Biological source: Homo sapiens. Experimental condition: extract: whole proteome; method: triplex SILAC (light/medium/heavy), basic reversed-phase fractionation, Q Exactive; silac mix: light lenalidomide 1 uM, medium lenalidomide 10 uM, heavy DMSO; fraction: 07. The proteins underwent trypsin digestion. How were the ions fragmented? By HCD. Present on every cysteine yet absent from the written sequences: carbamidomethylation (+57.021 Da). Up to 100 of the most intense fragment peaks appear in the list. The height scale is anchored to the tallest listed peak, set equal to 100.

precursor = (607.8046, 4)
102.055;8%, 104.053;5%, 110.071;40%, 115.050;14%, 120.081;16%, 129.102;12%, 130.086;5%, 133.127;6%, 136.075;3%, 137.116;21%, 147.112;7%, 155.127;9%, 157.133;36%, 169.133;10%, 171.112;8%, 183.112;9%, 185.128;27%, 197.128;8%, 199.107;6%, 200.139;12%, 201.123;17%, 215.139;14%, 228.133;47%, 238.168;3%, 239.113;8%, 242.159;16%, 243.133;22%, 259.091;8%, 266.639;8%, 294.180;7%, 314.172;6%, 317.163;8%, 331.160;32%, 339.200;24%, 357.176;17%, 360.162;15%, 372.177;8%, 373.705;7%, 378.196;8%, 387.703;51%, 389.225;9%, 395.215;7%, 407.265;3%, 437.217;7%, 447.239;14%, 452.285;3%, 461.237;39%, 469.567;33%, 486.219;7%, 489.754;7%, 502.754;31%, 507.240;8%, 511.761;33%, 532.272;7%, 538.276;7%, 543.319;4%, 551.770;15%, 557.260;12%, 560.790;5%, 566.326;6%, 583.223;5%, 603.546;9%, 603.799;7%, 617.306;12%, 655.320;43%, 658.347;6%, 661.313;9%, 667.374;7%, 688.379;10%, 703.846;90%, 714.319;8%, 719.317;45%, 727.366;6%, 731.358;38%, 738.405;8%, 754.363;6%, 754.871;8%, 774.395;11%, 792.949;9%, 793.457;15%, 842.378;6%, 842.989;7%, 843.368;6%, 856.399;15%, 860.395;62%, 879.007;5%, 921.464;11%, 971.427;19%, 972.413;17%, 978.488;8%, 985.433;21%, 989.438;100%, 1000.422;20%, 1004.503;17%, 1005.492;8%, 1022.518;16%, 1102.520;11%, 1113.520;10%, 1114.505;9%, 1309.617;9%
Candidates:
1. THRHELFTPPVIGSHPDESGSK 99%
Mods: none
Precursor error: -1.6 ppm
Intensity explained: 51%
Protein's organism: Homo sapiens
Measured neutral mass: 2427.189 Da
Ions assigned:
imm E 102.055
imm H 110.071
imm F 120.081
y1-18 129.102
y1-17 130.086
y1 147.112
internal-PV-28 169.133
internal-IG 171.112
internal-PV 197.128
internal-TP 199.107
internal-EL-28 215.139
b2 239.113
internal-EL 243.133
b4^2+ 266.639
internal-PPV 294.180
b5^2+ 331.160
y7^2+ 360.162
y4 378.196
b6^2+ 387.703
b3 395.215
internal-PPVI 407.265
y13^3+ 437.217
b7^2+ 461.237
y14^3+ 469.567
b8-18^2+ 502.754
y5 507.240
b8^2+ 511.761
b4 532.272
b9-17^2+ 551.770
y11^2+ 557.260
p-17^4+ 603.546
p-17^4+ 13C 603.799
y13^2+ 655.320
b11^2+ 658.347
b5 661.313
y14^2+ 703.846
y7 719.317
y15^2+ 754.363
y15^2+ 13C 754.871
b6 774.395
b7 921.464
y10 1000.422
b8-18 1004.503
b8-17 1005.492
b8 1022.518
y11 1113.520